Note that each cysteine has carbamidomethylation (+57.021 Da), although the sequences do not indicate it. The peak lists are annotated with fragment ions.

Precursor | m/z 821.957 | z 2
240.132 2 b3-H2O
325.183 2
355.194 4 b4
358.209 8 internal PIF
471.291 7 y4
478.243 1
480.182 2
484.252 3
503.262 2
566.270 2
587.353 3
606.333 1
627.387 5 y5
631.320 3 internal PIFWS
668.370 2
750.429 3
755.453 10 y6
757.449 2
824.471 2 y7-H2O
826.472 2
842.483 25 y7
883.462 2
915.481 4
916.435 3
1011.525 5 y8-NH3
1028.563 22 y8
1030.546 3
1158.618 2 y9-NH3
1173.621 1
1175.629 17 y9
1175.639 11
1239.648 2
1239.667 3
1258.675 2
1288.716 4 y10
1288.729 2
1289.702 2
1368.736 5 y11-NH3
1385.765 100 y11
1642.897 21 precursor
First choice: GSIPIFWSQRPNLK
Confidence: 99%
Alternatives: none
Mods: none
Theoretical neutral mass: 1641.8991 Da
Explained intensity: 80%
Backbone bonds with an ion: 8 of 13
Source protein: Phosphatidylinositol-3-phosphatase SAC1 (Sacm1l, Q9EP69)
Observed mass: 1641.899 Da

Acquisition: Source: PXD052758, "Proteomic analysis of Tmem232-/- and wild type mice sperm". Sample origin: Mus musculus. The study asks how loss of the transmembrane protein TMEM232 causes immotile, malformed sperm and male infertility in mice. Sperm from caudal epididymides of three Tmem232 knockout and three wild-type adult mice were compared by TMT-labelled quantitative proteomics. The sample: material: sperm from caudal epididymis; time: 8 weeks old; multiplexed genotypes: Tmem232 knockout and wild type. The proteins were cleaved with trypsin. MS used: timsTOF Pro. Peaks come from MaxQuant's processed lists, in which most multiply charged fragments are given as 1+.